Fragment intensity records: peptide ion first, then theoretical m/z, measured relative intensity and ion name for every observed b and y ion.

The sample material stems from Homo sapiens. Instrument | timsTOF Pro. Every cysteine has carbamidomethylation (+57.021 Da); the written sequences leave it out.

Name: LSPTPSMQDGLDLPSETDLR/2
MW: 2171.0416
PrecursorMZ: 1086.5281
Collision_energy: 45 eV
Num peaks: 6
399.224 100 b(4)
714.349 89 b(7)
817.405 93 y(7)
1215.622 28 y(11)
1330.649 83 y(12)
1458.707 31 y(13)

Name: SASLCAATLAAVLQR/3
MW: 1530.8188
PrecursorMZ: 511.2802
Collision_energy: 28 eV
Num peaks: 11
416.262 81 y(3)
515.330 60 y(4)
519.223 47 b(5)
586.367 56 y(5)
590.260 70 b(6)
657.404 89 y(6)
762.345 39 b(8)
770.488 100 y(7)
871.536 50 y(8)
942.573 45 y(9)
1013.610 45 y(10)

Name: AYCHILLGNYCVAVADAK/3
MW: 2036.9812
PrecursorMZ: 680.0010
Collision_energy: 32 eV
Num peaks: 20
333.177 43 y(3)
404.214 100 y(4)
417.213 33 y(8) 2+
436.228 56 b(7) 2+
503.282 40 y(5)
532.197 70 b(4)
555.766 39 y(10) 2+
574.320 67 y(6)
603.292 30 b(10) 2+
645.281 51 b(5)
673.388 55 y(7)
683.308 41 b(11) 2+
758.365 30 b(6)
833.419 21 y(8)
871.449 36 b(7)
902.448 32 y(16) 2+
928.471 54 b(8)
996.482 30 y(9)
1042.514 37 b(9)
1205.577 29 b(10)

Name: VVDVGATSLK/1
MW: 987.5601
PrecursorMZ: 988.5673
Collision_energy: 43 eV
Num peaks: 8
314.171 100 b(3)
576.335 59 y(6)
642.346 40 b(7)
675.404 28 y(7)
729.378 27 b(8)
790.430 33 y(8)
842.462 44 b(9)
889.499 14 y(9)

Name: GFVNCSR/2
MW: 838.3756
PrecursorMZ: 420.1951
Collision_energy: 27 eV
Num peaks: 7
262.151 43 y(2)
304.166 37 b(3)
418.208 28 b(4)
422.182 26 y(3)
536.225 100 y(4)
635.293 62 y(5)
782.361 24 y(6)

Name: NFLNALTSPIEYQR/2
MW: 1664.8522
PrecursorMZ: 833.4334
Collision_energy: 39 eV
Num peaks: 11
375.203 49 b(3)
466.241 34 y(3)
489.246 57 b(4)
560.283 50 b(5)
673.367 10 b(6)
805.420 29 y(6)
892.452 45 y(7)
993.500 100 y(8)
1106.584 35 y(9)
1177.621 44 y(10)
1291.664 27 y(11)

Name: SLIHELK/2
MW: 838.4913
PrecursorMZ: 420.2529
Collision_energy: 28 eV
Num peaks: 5
389.239 21 y(3)
451.266 100 b(4)
526.298 88 y(4)
580.309 66 b(5)
639.382 92 y(5)

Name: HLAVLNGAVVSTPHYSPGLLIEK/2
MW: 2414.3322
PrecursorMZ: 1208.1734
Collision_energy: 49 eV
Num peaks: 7
502.324 60 y(4)
648.383 75 b(6)
672.429 54 y(6)
776.441 100 b(8)
856.514 77 y(8)
1061.610 36 b(11)
1156.636 24 y(10)

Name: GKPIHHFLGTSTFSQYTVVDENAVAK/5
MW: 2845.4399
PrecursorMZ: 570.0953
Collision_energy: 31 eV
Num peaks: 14
388.255 74 y(4)
494.280 60 b(9) 2+
502.298 44 y(5)
588.320 100 b(11) 2+
631.341 7 y(6)
638.844 76 b(12) 2+
670.378 71 b(6)
746.368 61 y(7)
819.923 81 b(15) 2+
845.436 66 y(8)
930.531 33 b(8)
944.505 35 y(9)
1045.552 22 y(10)
1276.680 34 b(12)